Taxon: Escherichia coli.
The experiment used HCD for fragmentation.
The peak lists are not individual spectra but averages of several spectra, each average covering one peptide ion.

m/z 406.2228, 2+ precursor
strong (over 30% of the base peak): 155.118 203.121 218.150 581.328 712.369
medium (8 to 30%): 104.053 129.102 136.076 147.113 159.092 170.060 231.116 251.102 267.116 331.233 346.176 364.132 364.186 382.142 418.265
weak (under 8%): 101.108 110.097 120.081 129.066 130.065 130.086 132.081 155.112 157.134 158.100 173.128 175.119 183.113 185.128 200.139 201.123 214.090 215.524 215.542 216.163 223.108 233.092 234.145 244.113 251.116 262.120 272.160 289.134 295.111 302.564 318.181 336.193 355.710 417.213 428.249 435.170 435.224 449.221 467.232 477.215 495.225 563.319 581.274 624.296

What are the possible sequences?
  VMYSIAK, confident

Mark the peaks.
203.121 a2; 581.328 y5; 218.150 y2; 712.369 y6; 418.265 y4; 346.176 int(YSI-H2O); 147.113 y1; 129.102 y1-H2O; 331.233 y3; 382.142 int(MYS); 364.132 int(MYS-H2O); 251.102 int(YS); 136.076 imm Y; 104.053 imm M; 231.116 b2; 267.116 int(MY-CO); 364.186 int(YSI); 295.111 int(MY); 130.086 y1-NH3; 200.139 y2-H2O; 201.123 y2-NH3; 435.224 int(YSIA); 272.160 int(SIA); 223.108 int(YS-CO); 233.092 int(YS-H2O); 563.319 y5-H2O; 495.225 int(MYSI); 185.128 int(IA); 157.134 int(IA-CO); 101.108 imm K

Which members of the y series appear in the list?
y1, y2, y3, y4, y5 and y6.

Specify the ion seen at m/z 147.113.
Identity of m/z 147.113: y1 - the last residue (K), charge 1+.